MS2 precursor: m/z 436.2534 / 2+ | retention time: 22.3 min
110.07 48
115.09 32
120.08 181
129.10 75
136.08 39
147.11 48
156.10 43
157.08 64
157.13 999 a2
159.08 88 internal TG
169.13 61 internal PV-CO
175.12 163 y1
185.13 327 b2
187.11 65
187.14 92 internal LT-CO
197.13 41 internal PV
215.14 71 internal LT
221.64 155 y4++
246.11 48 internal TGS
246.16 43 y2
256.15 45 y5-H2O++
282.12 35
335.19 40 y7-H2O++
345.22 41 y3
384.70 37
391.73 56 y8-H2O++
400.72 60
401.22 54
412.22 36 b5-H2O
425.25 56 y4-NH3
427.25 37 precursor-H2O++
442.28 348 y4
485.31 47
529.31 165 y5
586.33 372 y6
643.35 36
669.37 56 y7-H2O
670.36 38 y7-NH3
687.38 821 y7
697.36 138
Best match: ALTGSPVAR (prob. 99%)
PTMs: none
Calculated monoisotopic mass: 870.4923 Da
Mass error: -0.1 ppm
Measured neutral mass: 870.492 Da
Order taken from the database: A1-L2

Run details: Experimental condition: organism: Mycobacterium smegmatis; material: cell lysate immunoprecipitate; treatment: anti-FLAG pull-down; time: 12 h growth. The digesting enzyme was trypsin. MS/MS on orbitrap, fragmentation by HCD.